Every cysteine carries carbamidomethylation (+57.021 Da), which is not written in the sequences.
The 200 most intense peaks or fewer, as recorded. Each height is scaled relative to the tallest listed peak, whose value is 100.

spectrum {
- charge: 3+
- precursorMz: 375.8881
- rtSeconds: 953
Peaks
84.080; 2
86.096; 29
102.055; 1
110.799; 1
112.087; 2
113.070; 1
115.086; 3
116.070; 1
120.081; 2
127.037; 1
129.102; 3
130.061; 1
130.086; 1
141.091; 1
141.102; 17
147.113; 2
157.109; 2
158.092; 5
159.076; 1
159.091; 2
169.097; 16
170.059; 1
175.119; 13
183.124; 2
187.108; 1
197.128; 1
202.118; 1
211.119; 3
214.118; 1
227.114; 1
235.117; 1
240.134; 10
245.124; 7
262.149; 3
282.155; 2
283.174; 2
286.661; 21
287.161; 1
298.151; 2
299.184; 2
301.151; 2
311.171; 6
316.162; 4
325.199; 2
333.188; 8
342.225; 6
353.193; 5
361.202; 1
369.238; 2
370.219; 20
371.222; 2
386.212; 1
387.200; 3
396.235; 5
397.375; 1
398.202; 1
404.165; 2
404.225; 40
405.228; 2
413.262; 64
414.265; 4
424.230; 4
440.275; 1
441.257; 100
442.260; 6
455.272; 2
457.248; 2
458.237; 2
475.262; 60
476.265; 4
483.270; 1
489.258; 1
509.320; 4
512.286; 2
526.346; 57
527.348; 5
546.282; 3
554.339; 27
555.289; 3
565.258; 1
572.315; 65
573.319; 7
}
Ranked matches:
1. RAAAAIPAAASR: confident, 99%
Theoretical neutral mass: 1124.6414 Da
Error: +0.9 ppm
Cleavages seen: 9 of 11
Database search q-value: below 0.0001
Protein match: Rhoptry protein ROP2A (ROP2A, S8EVP5)
Residues: 152-163
Taxon: Toxoplasma gondii
Observed mass: 1124.642 Da
Order taken from the database: R1-A3
Matched peaks:
* 441.257 = b5
* 572.315 = y6
* 413.262 = a5
* 475.262 = y5
* 526.346 = a6
* 404.225 = y4
* 86.096 = imm(L/I)
* 554.339 = b6
* 286.661 = y6++
* 370.219 = b4
* 141.102 = PA-CO internal
* 169.097 = PA internal
* 175.119 = y1
* 240.134 = PAA internal
* 333.188 = y3
* 245.124 = y2-NH3
* 573.319 = y6 iso1
* 311.171 = PAAA internal
* 342.225 = a4
* 442.260 = b5 iso1
* 158.092 = y1-NH3
* 353.193 = b4-NH3
* 527.348 = a6 iso1
* 316.162 = y3-NH3
* 414.265 = a5 iso1
* 476.265 = y5 iso1
* 424.230 = b5-NH3
* 387.200 = y4-NH3
* 262.149 = y2
* 555.289 = y6-NH3
* 211.119 = b2-NH3
* 405.228 = y4 iso1
* 282.155 = b3-NH3
* 457.248 = y5-H2O
* 112.087 = imm(R-NH3)
* 157.109 = y1-H2O
* 458.237 = y5-NH3
* 299.184 = b3
* 371.222 = b4 iso1
* 301.151 = AAAS internal
* 386.212 = y4-H2O
* 214.118 = AAA internal
* 398.202 = PAAAS internal
* 159.076 = AS internal
* 287.161 = y6++ iso1
* 141.091 = b3-H2O++

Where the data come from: Sample: Toxoplasma gondii ME49. Digestion enzyme: trypsin. Recorded on Orbitrap Eclipse.